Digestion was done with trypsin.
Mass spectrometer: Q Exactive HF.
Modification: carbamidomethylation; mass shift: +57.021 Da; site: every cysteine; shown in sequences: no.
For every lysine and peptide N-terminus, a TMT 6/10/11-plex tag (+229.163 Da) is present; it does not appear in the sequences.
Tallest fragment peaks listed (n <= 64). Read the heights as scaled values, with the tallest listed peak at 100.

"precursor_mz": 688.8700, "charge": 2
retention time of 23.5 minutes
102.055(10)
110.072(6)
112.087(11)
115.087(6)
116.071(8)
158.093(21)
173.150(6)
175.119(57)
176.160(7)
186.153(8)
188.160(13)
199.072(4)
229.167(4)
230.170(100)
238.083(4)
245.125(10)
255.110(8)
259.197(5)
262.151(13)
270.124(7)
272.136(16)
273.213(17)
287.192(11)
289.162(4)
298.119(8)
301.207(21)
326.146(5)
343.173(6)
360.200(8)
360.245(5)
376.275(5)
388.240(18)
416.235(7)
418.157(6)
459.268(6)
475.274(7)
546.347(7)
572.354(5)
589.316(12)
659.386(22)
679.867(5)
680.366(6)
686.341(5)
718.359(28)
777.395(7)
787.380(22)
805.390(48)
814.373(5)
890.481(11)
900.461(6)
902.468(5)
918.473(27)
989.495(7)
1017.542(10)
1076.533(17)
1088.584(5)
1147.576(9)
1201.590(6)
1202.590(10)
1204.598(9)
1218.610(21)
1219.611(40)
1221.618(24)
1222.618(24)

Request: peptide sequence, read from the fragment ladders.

The 2+ precursor at m/z 688.8700 corresponds to a neutral mass of 1375.725 Da.

From a start of water plus a proton (19.018), the y ions read from the C-terminal end:
y1 175.119: +156.101 = R
y2 289.162: +114.043 = N
y3 360.200: +71.038 = A
y4 459.268: +99.068 = V
y5 572.354: +113.086 = L/I
y6 659.386: +87.032 = S
y8 902.468: +243.082 = a gap consistent with D + Q, or E + N, or G + W
y9 989.495: +87.027 = S
y10 1076.533: +87.038 = S
How far from the last y ion to MH+? 300.20 = A with the terminal +229.16

The b series goes from the N-terminus, and its starting value is a proton (1.007):
b1 301.207: +300.200 = A with the terminal +229.16
b2 388.240: +87.033 = S
b3 475.274: +87.034 = S
b4 589.316: +114.042 = N
b5 718.359: +129.043 = E
b6 805.390: +87.031 = S
b7 918.473: +113.083 = L/I
b8 1017.542: +99.069 = V
b9 1088.584: +71.042 = A
(MH+ - H2O) less the final b ion: 270.14 = a gap consistent with N + R

matched_peptide = ASSNESLVANR; calculated_mass = 1375.726 Da. The ladders do not distinguish L from I.

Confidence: almost certain, 99%
Annotated peaks: y(1) at 175.119; y(2) at 289.162; y(3) at 360.200; y(4) at 459.268; y(5) at 572.354; y(6) at 659.386; y(8) at 902.468; y(9) at 989.495; y(10) at 1076.533; b(1) at 301.207; b(2) at 388.240; b(3) at 475.274; b(4) at 589.316; b(5) at 718.359; b(6) at 805.390; b(7) at 918.473; b(8) at 1017.542; b(9) at 1088.584; y(1)-NH3 at 158.093; y(2)-NH3 at 272.136; y(3)-NH3 at 343.173; b(6)-H2O at 787.380; b(7)-H2O at 900.461; a(1) at 273.213; a(2) at 360.245; a(6) at 777.395; a(7) at 890.481; prec-H2O^2 at 679.867; internal SSNE at 418.157; Imm-E at 102.055; Imm-R-NH3 at 112.087; tag ion at 230.170; prec-H2O^2 13C at 680.366